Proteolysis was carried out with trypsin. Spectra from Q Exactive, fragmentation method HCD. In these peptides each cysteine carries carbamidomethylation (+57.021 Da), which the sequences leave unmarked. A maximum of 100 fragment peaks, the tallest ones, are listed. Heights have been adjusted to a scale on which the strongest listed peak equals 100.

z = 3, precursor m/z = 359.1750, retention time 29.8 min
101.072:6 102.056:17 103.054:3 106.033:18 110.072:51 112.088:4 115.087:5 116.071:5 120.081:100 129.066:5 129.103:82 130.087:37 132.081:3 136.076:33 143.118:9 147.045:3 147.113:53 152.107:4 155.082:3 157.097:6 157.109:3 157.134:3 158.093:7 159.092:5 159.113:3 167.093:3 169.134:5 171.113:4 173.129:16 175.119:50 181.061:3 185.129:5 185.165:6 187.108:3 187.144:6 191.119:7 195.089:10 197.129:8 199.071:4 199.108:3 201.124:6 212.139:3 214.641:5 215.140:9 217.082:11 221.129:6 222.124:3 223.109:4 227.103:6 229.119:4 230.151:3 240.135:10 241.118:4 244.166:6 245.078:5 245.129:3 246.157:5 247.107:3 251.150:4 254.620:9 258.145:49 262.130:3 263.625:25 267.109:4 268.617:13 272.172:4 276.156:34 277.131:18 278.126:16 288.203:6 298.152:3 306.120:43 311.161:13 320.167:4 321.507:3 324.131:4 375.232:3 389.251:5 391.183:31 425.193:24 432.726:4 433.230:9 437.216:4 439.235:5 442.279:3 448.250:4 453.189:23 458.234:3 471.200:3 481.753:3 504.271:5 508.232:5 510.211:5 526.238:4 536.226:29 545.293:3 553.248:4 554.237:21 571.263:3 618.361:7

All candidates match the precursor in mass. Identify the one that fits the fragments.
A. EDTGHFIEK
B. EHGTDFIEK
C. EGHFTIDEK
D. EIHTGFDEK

Option: C; peptide: EGHFTIDEK.

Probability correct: 99%
Fragment matches:
102.056	a1
110.072	H immonium
120.081	F immonium
129.103	y1-H2O
130.087	y1-NH3
147.113	y1
167.093	internal GH-CO
187.144	internal TI-CO
195.089	internal GH
197.129	internal TI-H2O
201.124	internal ID-CO
215.140	internal TI
217.082	internal DE-CO
229.119	internal ID
245.078	internal DE
258.145	y2-H2O
276.156	y2
306.120	b3-H2O
324.131	b3
391.183	y3
453.189	b4-H2O
471.200	b4
504.271	y4
554.237	b5-H2O